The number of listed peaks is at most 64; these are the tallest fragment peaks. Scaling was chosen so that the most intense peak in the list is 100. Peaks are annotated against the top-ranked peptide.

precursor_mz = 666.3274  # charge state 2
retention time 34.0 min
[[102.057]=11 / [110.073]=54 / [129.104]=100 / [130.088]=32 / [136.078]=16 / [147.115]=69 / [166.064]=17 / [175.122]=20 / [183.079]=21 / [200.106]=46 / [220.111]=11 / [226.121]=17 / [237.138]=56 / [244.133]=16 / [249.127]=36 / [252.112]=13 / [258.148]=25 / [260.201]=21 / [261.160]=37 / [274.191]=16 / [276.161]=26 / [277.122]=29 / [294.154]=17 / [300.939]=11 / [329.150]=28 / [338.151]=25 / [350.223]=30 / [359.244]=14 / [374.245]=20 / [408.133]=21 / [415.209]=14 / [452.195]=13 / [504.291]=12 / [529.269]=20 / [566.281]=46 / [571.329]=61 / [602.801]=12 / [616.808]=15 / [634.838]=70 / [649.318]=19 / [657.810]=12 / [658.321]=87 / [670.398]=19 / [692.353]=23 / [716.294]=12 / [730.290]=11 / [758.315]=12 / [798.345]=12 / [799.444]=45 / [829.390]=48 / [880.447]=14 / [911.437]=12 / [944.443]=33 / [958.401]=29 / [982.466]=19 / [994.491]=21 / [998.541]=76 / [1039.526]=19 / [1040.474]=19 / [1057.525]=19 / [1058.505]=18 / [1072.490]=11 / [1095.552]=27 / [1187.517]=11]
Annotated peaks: 147.115 y1; 261.160 y2; 374.245 y3; 880.447 y7; 994.491 y8; 566.281 y9(2+); 338.151 b3; 452.195 b4; 730.290 b6; 958.401 b8; 129.104 y1-18; 130.088 y1-17; 244.133 y2-17; 183.079 b2-18; 657.810 precursor-17(2+); 102.057 immonium E; 110.073 immonium H; 136.078 immonium Y
Peptide: AEHNYDLDINK, 99%
Matched intensity: 31%
Bonds covered: 7 of 10
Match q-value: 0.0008
Taxon: Brochothrix thermosphacta
Peptide ends: one end was not made by the enzyme
Order taken from the database: A1-E2, Y5-D6, L7-D8

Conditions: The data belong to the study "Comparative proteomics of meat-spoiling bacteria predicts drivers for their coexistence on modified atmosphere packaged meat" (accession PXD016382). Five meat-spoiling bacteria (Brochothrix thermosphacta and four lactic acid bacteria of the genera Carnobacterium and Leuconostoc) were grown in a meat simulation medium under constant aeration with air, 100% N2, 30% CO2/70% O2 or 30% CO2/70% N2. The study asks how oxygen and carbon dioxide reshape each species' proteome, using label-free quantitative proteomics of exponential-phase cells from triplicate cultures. Sample conditions: material: bacterial cells; medium: meat simulation medium; time: exponential growth phase. The proteins underwent trypsin digestion. MS/MS on Q Exactive HF-X, fragmentation by HCD.